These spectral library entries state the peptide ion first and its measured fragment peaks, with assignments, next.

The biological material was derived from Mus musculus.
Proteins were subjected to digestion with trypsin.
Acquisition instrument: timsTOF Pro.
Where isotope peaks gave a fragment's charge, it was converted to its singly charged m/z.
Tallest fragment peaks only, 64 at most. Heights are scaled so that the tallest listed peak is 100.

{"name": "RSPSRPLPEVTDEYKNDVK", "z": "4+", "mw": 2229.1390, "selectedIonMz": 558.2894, "ms2": [[246.179, 8, "y2"], [383.732, 7], [463.757, 4], [475.249, 14, "y4"], [486.303, 15], [503.238, 4], [517.166, 4], [567.302, 5, "b5-NH3"], [593.318, 4], [601.832, 6, "b11-H2O 2+"], [603.340, 21, "y5"], [615.336, 9], [618.309, 15], [632.270, 6], [632.357, 6], [632.654, 5], [662.326, 29, "b17 3+"], [710.858, 7], [728.428, 24], [766.406, 17, "y6"], [777.433, 12, "b7-NH3"], [794.457, 23, "b7"], [822.896, 4], [825.477, 84], [858.301, 4], [870.462, 8], [877.436, 8, "y7-H2O"], [895.450, 6, "y7"], [931.434, 7], [992.560, 27, "a9"], [1003.521, 4, "b9-NH3"], [1005.472, 7], [1010.482, 12, "y8"], [1020.553, 82, "b9"], [1072.501, 7], [1091.631, 18, "a10"], [1115.485, 15], [1117.568, 12], [1118.482, 5], [1119.618, 31, "b10"], [1194.694, 7], [1220.669, 11, "b11"], [1317.679, 4, "b12-H2O"], [1335.694, 100, "b12"], [1436.745, 44, "a13"], [1447.721, 6, "b13-NH3"], [1464.741, 80, "b13"], [1467.760, 12], [1599.811, 19, "a14"], [1627.808, 30, "b14"], [1645.839, 11], [1754.927, 4], [1853.941, 7], [1869.944, 24, "b16"], [1938.965, 5], [1967.943, 30, "b17-NH3"], [1971.975, 4], [1985.973, 59], [2041.013, 5], [2212.147, 8], [2230.143, 45, "precursor"], [2232.263, 4], [2414.665, 7], [2624.729, 5]]}
Estimated confidence: very strong

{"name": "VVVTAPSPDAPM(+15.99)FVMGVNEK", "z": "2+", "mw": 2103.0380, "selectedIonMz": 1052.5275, "ms2": [[254.148, 3, "int. VTA-H2O"], [272.158, 2, "int. VTA"], [298.212, 6, "b3"], [353.218, 21], [356.218, 3], [371.226, 23, "int. VVTA"], [381.248, 14, "b4-H2O"], [390.195, 12, "y3"], [399.259, 14, "b4"], [407.264, 3], [424.290, 3], [425.266, 4], [442.299, 6, "a5"], [452.283, 51, "b5-H2O"], [470.294, 41, "b5"], [489.268, 2, "y4"], [510.295, 2], [530.324, 2], [546.285, 17, "y5"], [558.272, 2], [567.346, 4, "b6"], [654.379, 8, "b7"], [672.404, 5], [677.327, 22, "y6"], [776.400, 5, "y7"], [801.449, 2], [849.402, 3], [911.481, 3], [924.472, 3], [937.495, 10, "b10"], [1003.500, 2], [1043.022, 4], [1044.948, 2], [1055.016, 7], [1102.542, 5], [1104.567, 3], [1167.552, 9, "y10"], [1169.554, 5], [1231.577, 7], [1238.581, 4, "y11"], [1450.670, 19, "y13"], [1570.735, 2], [1617.752, 4], [1634.754, 100, "y15"], [1634.767, 3], [1654.629, 3], [1672.644, 3], [1694.908, 3], [1705.791, 32, "y16"], [1785.736, 3], [1807.844, 31], [1829.820, 3], [1868.763, 6], [1886.769, 3], [1905.912, 16, "y18"], [2000.965, 5], [2088.021, 5], [2091.026, 3], [2101.953, 9], [2103.926, 16], [2105.042, 94], [2110.071, 22], [2563.245, 3], [2701.249, 4]]}
Estimated confidence: very strong

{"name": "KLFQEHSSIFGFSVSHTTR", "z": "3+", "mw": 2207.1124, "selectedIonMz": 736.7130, "ms2": [[377.219, 14, "y3"], [418.205, 9], [429.233, 8], [457.234, 13], [467.740, 8, "y8 2+"], [497.243, 8, "y4-NH3"], [514.272, 25, "y4"], [540.265, 7], [551.216, 7], [601.303, 75, "y5"], [629.271, 10], [647.364, 7], [648.282, 8], [682.319, 11], [700.373, 59, "y6"], [701.329, 13], [711.371, 8, "b12 2+"], [738.368, 9], [738.393, 9], [783.416, 27, "b6"], [787.408, 85, "y7"], [802.393, 10], [811.381, 8], [848.443, 7], [856.425, 7], [870.444, 14, "b7"], [917.447, 8, "y8-NH3"], [921.465, 7], [922.453, 22], [934.473, 43, "y8"], [939.468, 56, "b8-H2O"], [957.478, 59, "b8"], [975.463, 11, "y17-NH3 2+"], [991.495, 100, "y9"], [991.508, 13], [1019.467, 17], [1024.559, 14], [1037.550, 9], [1042.568, 43, "a9"], [1052.548, 10, "b9-H2O"], [1070.548, 9], [1070.569, 13, "b9"], [1071.569, 15, "b9 M+1"], [1125.570, 7], [1138.567, 87, "y10"], [1140.482, 10], [1190.639, 9], [1217.652, 9, "b10"], [1235.651, 10], [1252.661, 8], [1255.635, 7], [1274.654, 21, "b11"], [1352.567, 8], [1402.593, 10], [1453.677, 12], [1454.751, 7], [1471.761, 26], [1476.748, 14], [1490.753, 7, "b13-H2O"], [1508.781, 7, "b13"], [1691.825, 8, "y15"], [1966.953, 25, "y17"], [2186.576, 7], [2209.100, 48]]}
Estimated confidence: very strong